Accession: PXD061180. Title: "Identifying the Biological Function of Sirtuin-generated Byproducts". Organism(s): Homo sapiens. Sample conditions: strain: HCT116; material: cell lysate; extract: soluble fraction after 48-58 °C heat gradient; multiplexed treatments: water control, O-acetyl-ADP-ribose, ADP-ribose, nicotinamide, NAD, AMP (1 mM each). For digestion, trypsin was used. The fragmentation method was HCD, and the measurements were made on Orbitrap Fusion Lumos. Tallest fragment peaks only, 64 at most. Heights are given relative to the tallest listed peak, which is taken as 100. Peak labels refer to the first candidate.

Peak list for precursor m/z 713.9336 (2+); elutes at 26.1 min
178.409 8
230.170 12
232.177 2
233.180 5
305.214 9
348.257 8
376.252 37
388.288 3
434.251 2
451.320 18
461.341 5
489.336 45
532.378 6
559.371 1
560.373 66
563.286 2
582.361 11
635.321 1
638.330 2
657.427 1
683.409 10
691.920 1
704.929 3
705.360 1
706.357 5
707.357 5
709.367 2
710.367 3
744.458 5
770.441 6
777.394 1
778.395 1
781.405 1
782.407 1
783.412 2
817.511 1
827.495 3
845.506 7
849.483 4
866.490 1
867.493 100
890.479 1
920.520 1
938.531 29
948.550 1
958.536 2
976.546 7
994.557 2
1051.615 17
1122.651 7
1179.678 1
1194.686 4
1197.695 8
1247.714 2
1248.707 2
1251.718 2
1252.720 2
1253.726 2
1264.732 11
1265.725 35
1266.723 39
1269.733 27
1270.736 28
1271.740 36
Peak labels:
- 451.320: y1
- 582.361: y2
- 683.409: y3
- 770.441: y4
- 867.493: y5
- 434.251: y5²⁺
- 938.531: y6
- 1051.615: y7
- 376.252: b1
- 489.336: b2
- 560.373: b3
- 657.427: b4
- 744.458: b5
- 845.506: b6
- 976.546: b7
- 849.483: y5-H2O
- 920.520: y6-H2O
- 827.495: b6-H2O
- 958.536: b7-H2O
- 348.257: a1
- 461.341: a2
- 532.378: a3
- 817.511: a6
- 948.550: a7
- 704.929: p-H2O²⁺
- 305.214: intact tag
ID: [TMTpro]-ALAPSTMK[TMTpro]
Probability correct: 0.99
PTMs: a TMTpro tag on the N-terminus and a TMTpro tag on K8; Chemical formula: C51[13C]14H113N11[15N]4O17S; Precursor mass error: +1.1 ppm; Bond coverage: 7 of 7; Measured neutral mass: 1425.853 Da; Order not shown by the fragments: none